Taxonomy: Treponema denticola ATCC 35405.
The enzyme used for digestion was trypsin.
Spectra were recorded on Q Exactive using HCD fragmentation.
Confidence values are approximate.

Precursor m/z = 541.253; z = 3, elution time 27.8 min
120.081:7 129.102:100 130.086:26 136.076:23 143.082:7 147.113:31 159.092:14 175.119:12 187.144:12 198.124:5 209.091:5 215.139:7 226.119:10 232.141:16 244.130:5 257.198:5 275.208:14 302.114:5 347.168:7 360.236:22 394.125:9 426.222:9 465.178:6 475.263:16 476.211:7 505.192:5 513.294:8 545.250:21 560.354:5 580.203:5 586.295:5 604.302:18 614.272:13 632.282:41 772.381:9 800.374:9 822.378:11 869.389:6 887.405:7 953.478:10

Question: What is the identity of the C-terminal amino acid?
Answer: Lysine, i.e. K.

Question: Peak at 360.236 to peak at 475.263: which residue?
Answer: The step is 115.027; asparagine (N) with deamidation has residue mass 115.027 and matches it.

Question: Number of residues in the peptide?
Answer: A total of 14 residues.

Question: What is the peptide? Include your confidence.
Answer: C[Carbamidomethyl]RIDSPASMEN[Deamidated]GRK
Conf.: almost certain
Alternatives: none close

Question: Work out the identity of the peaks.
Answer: 129.102 y1-H2O; 130.086 y1-NH3; 147.113 y1; 360.236 y3; 475.263 y4; 545.250 b4; 586.295 y5-H2O; 604.302 y5; 614.272 b5-H2O; 632.282 b5; 772.381 a7; 800.374 b7; 822.378 y7; 869.389 b8-H2O; 887.405 b8

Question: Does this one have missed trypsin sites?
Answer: Yes; the enzyme missed 2, after R2 and R13.

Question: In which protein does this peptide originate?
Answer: DUF1565 domain-containing protein (TDE_2210, Q73KK8), residues 293 to 306.

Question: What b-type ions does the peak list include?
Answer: b4, b5, b7 and b8.